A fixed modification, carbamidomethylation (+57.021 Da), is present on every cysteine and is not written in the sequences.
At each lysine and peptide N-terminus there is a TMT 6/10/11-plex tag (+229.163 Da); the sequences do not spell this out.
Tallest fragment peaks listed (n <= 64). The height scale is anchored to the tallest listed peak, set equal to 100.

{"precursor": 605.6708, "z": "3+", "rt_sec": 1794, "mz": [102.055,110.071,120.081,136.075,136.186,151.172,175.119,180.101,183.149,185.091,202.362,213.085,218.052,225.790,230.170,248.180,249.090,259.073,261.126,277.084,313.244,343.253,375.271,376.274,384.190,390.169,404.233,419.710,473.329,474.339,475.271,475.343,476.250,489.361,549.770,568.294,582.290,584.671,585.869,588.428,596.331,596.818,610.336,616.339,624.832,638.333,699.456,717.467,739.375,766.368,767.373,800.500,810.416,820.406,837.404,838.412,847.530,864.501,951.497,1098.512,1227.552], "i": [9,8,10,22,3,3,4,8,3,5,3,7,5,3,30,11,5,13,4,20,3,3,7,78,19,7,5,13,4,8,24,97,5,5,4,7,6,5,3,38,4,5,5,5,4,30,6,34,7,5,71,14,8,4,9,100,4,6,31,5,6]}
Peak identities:
102.055  Imm-E
136.075  Imm-Y
230.170  intact tag
249.090  internal M(+15.99)E-28
259.073  internal M(+15.99)E-18
261.126  internal LM(+15.99)
277.084  internal M(+15.99)E
376.274  y1
390.169  internal LM(+15.99)E
404.233  b2
475.271  b3
475.343  y2
588.428  y3
610.336  a4
638.333  b4
699.456  y4-18
717.467  y4
739.375  a5
767.373  b5
800.500  y5-64
810.416  a6
820.406  b6-18
838.412  b6
864.501  y5
951.497  b7
ID: SSAYEALM(+15.99)EIVK (prob. 99%)
Elemental formula: C75[13C]8H137N15[15N]2O25S | Mass error: +0.2 ppm | Intensity explained: 76% | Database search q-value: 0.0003 | Protein match: Karyopherin subunit beta 1 (KPNB1, A0A8V0ZPQ5) | Order taken from the database: S1-S2

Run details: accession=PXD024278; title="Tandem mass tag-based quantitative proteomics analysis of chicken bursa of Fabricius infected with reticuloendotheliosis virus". This one is from Gallus gallus. Sample conditions: strain: specific-pathogen-free chicken; material: bursa of Fabricius; fraction: 5. Enzyme used for proteolysis: trypsin. Spectra from Q Exactive Plus, fragmentation method HCD.